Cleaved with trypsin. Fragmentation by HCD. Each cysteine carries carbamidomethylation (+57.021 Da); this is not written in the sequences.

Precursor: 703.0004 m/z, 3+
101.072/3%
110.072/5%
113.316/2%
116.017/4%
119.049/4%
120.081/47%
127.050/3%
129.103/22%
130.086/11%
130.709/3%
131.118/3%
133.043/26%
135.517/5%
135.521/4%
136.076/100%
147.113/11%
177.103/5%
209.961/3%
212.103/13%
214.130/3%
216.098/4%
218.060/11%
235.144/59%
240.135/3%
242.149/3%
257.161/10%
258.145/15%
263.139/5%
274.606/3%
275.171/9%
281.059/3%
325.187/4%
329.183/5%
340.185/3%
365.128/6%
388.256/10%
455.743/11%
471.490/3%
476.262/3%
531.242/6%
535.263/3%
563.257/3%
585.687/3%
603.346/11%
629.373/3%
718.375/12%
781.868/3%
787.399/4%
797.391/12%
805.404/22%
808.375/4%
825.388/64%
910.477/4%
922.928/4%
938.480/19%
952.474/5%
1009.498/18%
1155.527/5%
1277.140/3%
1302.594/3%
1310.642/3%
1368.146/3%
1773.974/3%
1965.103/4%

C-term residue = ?
Residue: lysine (K).

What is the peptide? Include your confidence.
YVGRYGEICGFSDTNLQK
Confidence in the match: secure, 99%
Competing matches: none in contention

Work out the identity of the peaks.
{"Imm-Q": 101.072, "Imm-F": 120.081, "y1-H2O": 129.103, "y1-NH3": 130.086, "Imm-C(cam)": 133.043, "Imm-Y": 136.076, "y1": 147.113, "internal GR": 214.130, "internal TN": 216.098, "internal CG": 218.060, "a2": 235.144, "internal LQ": 242.149, "y2-H2O": 257.161, "y2-NH3": 258.145, "b2": 263.139, "y2": 275.171, "internal TNL": 329.183, "internal CGF": 365.128, "y3": 388.256, "b4": 476.262, "y5": 603.346, "y6": 718.375, "y7-H2O": 787.399, "a7": 797.391, "y7": 805.404, "b7": 825.388, "a8": 910.477, "y16++": 922.928, "b8": 938.480, "y8": 952.474, "y9": 1009.498, "b10": 1155.527, "b11": 1302.594}

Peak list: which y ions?
y1, y2, y3, y5, y6, y7, y8, y9 and y16.